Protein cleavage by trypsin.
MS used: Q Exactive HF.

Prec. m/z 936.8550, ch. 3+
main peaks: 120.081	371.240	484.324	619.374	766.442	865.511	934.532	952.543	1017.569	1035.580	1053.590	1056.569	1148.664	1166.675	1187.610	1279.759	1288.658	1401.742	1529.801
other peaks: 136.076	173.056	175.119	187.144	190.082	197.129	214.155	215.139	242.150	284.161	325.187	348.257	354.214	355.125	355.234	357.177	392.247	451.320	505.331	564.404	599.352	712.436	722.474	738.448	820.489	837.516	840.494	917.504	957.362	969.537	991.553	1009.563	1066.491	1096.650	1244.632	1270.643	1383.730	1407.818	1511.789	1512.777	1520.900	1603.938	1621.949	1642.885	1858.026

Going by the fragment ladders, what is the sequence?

The precursor is at m/z 936.8550, its charge is 3+, and its neutral mass is 2807.543 Da.

y-ion series, C-terminus onward, starting at 19.018 (water plus a proton):
y1 175.119: +156.101 = R
y3 371.240: +196.121 = a gap that fits P + V (order open)
y4 484.324: +113.084 = L/I
y5 599.352: +115.028 = D
y6 712.436: +113.084 = L/I
y7 840.494: +128.058 = Q
y8 969.537: +129.043 = E
y9 1056.569: +87.032 = S
y10 1187.610: +131.041 = M
y11 1288.658: +101.048 = T
y12 1401.742: +113.084 = L/I
y13 1529.801: +128.059 = Q
y14 1642.885: +113.084 = L/I
MH+ - last y ion: 1165.67 = an unresolved gap

b ladder, starting at 1.007 for a proton, read from the N-terminus:
b1 392.247: +391.240 = S with the terminal +304.21
b2 505.331: +113.084 = L/I
b3 619.374: +114.043 = N
b4 766.442: +147.068 = F
b5 865.511: +99.069 = V
b6 952.543: +87.032 = S
b7 1053.590: +101.047 = T
b8 1166.675: +113.085 = L/I
b9 1279.759: +113.084 = L/I
b10 1407.818: +128.059 = Q
b11 1520.900: +113.082 = L/I
b12 1621.949: +101.049 = T

What the steps support is (+304.21)-SLNFVSTLLQLTMSEQLDL[196.121 Da]R; they leave the rest open. L stands for leucine or isoleucine, which have the same mass.

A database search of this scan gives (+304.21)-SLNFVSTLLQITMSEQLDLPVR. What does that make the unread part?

196.121: PV, 196.121 by calculation
Calculated mass 2807.543 Da; observed 2807.543 Da.

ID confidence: near certain, 99%
What each peak is: 766.442 = b4, 865.511 = b5, 1288.658 = y11, 1035.580 = b7-18, 1148.664 = b8-18, 484.324 = y4, 371.240 = y3, 619.374 = b3, 1056.569 = y9, 1187.610 = y10, 1401.742 = y12, 934.532 = b6-18, 120.081 = F immonium, 1166.675 = b8, 1279.759 = b9, 952.543 = b6, 1529.801 = y13, 1053.590 = b7, 840.494 = y7, 969.537 = y8, 175.119 = y1, 599.352 = y5, 1642.885 = y14, 242.150 = internal LQ, 1407.818 = b10, 712.436 = y6, 1512.777 = y13-17, 505.331 = b2, 1520.900 = b11, 837.516 = a5, 354.214 = y3-17, 1270.643 = y11-18, 738.448 = a4, 392.247 = b1, 197.129 = internal PV, 214.155 = internal LQ-28, 215.139 = internal TL, 1383.730 = y12-18, 1511.789 = y13-18, 1621.949 = b12, 355.234 = internal LLQ, 357.177 = internal QLD, 1603.938 = b12-18, 187.144 = internal TL-28